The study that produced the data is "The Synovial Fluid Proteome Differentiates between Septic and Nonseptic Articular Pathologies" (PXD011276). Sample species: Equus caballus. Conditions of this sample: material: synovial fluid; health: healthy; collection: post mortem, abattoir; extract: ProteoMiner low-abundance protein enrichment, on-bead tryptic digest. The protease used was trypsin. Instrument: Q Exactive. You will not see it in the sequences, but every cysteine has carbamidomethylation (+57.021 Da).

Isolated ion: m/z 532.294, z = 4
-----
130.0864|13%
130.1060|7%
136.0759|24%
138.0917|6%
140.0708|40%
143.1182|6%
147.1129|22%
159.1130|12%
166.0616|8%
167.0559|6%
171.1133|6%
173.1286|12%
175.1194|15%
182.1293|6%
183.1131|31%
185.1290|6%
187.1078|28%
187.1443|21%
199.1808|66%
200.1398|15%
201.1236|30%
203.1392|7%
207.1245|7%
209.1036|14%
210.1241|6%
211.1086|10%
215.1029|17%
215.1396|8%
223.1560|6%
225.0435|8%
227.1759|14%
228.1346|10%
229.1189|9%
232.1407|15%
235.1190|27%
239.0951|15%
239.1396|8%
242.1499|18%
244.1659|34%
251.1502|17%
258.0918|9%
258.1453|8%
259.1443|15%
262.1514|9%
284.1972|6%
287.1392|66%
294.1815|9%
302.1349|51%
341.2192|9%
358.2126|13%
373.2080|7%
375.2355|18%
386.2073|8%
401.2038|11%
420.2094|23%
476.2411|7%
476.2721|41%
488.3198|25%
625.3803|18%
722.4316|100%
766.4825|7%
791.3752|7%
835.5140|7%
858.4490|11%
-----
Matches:
1. LLQVLHADSGPCLPHLLSR, 90%
Modifications: only the fixed ones; Chemical formula: C94H156N28O26S; Calculated monoisotopic mass: 2125.1466 Da; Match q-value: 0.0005; Species: Equus caballus; Measured neutral mass: 2125.147 Da; Residues whose order the peaks leave open: Q3-C12
Marked peaks:
-----
130.0864|13% [none]
130.1060|7% [none]
136.0759|24% [none]
138.0917|6% [none]
140.0708|40% [none]
143.1182|6% [none]
147.1129|22% [none]
159.1130|12% [none]
166.0616|8% [none]
167.0559|6% [none]
171.1133|6% [none]
173.1286|12% [none]
175.1194|15% [y1]
182.1293|6% [none]
183.1131|31% [none]
185.1290|6% [none]
187.1078|28% [none]
187.1443|21% [none]
199.1808|66% [a2]
200.1398|15% [none]
201.1236|30% [none]
203.1392|7% [none]
207.1245|7% [none]
209.1036|14% [none]
210.1241|6% [none]
211.1086|10% [none]
215.1029|17% [none]
215.1396|8% [none]
223.1560|6% [none]
225.0435|8% [none]
227.1759|14% [b2]
228.1346|10% [none]
229.1189|9% [none]
232.1407|15% [none]
235.1190|27% [none]
239.0951|15% [none]
239.1396|8% [none]
242.1499|18% [none]
244.1659|34% [none]
251.1502|17% [none]
258.0918|9% [none]
258.1453|8% [none]
259.1443|15% [none]
262.1514|9% [y2]
284.1972|6% [none]
287.1392|66% [none]
294.1815|9% [none]
302.1349|51% [none]
341.2192|9% [int(LQV)]
358.2126|13% [y3-NH3]
373.2080|7% [none]
375.2355|18% [y3]
386.2073|8% [none]
401.2038|11% [none]
420.2094|23% [none]
476.2411|7% [none]
476.2721|41% [none]
488.3198|25% [y4]
625.3803|18% [y5]
722.4316|100% [y6]
766.4825|7% [none]
791.3752|7% [none]
835.5140|7% [y7]
858.4490|11% [none]
-----